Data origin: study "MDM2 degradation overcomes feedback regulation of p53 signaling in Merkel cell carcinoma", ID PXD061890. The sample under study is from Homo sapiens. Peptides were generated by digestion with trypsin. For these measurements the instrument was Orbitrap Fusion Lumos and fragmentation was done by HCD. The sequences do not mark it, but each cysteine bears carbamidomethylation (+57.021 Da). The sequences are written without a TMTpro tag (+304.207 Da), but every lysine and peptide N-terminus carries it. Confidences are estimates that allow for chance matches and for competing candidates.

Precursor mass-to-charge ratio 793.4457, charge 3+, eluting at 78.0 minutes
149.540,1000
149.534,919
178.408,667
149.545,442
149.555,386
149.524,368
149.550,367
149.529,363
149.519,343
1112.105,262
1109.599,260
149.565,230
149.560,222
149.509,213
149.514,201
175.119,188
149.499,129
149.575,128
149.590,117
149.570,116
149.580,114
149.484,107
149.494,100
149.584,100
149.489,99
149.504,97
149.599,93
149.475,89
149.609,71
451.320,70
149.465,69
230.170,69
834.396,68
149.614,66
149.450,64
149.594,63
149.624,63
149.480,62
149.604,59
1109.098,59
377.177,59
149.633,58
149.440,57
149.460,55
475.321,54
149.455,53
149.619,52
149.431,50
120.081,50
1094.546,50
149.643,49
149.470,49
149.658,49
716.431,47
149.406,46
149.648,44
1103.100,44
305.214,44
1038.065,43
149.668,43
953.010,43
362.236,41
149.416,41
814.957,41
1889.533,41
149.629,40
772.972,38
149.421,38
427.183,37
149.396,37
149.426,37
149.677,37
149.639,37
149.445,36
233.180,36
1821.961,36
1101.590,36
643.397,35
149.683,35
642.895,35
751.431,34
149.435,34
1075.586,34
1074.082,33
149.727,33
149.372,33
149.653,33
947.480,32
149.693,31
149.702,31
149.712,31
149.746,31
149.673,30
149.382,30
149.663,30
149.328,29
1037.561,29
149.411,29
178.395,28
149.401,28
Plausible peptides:
#1 GIFETKFLSQIESDR, 90%
Molecular formula: C95[13C]14H174N22[15N]4O32
Calculated mass: 2377.3139 Da
Intensity explained: 7%
Bond coverage: 8 of 14
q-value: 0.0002
Precursor neutral mass: 2377.315 Da
Assignments:
  120.081 immonium F
  175.119 y1
  305.214 intact tag
  362.236 b1
  377.177 y3
  475.321 b2
  642.895 b6²⁺
  643.397 b6²⁺ 13C
  716.431 b7²⁺
  751.431 b4
  772.972 b8²⁺
  834.396 y7
  947.480 y8
  1094.546 y9